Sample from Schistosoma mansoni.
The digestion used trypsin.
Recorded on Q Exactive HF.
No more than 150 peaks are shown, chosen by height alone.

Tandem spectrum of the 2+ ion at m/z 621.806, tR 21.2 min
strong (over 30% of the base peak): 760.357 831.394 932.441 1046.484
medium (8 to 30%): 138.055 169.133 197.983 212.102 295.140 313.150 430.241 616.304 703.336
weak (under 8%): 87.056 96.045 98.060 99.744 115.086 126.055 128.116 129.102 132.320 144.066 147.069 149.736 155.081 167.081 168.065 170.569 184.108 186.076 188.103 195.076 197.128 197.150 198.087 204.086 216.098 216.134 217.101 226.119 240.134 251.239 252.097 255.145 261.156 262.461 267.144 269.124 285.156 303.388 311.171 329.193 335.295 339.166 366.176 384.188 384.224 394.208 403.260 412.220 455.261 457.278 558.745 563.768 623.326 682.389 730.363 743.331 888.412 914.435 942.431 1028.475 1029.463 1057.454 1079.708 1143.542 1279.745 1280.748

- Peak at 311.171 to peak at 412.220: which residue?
  The separation is 101.049, consistent with threonine (T) at residue mass 101.048.

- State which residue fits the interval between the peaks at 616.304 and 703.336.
  They sit 87.032 apart, and that matches serine (S) (residue mass 87.032).

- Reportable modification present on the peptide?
  No, there is none to report.

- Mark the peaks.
  y3	329.193
y4	430.241
y6	616.304
y7	703.336
y8	760.357
y9	831.394
y10	932.441
y11	1046.484
y12	1143.542
b2	197.128
b3	311.171
b4	412.220
y2-NH3	255.145
y8-NH3	743.331
y11-H2O	1028.475
y11-NH3	1029.463
b4-H2O	394.208
a2	169.133
a4	384.224
internal GP	155.081
internal PN-CO	184.108
internal NT-CO	188.103
internal NT-H2O	198.087
internal PN	212.102
internal NT	216.098
internal PNT-H2O	295.140
internal PNT	313.150
internal PNTA	384.188
immonium N	87.056
internal NT 13C	217.101

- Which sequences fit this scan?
  #1 VPNTAGSGETGPR	firm

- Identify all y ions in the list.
  y3, y4, y6, y7, y8, y9, y10, y11 and y12.

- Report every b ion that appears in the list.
  b2, b3 and b4.